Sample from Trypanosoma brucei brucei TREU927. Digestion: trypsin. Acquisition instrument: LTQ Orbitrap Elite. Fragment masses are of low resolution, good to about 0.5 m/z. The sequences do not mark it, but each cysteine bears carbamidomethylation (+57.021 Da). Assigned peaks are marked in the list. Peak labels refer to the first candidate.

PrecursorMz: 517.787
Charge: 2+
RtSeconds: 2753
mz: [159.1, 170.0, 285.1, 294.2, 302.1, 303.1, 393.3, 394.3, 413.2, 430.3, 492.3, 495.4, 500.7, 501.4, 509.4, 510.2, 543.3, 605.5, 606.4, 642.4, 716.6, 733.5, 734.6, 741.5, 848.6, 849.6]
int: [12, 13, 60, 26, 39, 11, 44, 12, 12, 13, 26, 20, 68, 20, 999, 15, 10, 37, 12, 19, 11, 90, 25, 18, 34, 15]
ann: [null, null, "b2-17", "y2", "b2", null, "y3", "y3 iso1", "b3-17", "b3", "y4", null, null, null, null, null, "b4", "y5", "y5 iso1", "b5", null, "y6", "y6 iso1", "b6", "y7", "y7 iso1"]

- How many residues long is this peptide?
  8 residues.

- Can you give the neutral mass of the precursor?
  1033.559 Da, from (m/z − 1.00728) × 2.

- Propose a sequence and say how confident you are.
  WDQLVVFK (prob. 99%)

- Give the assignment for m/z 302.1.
  The ion b2 gives the peak at m/z 302.1; it corresponds to the first 2 residues (WD), charge 1+.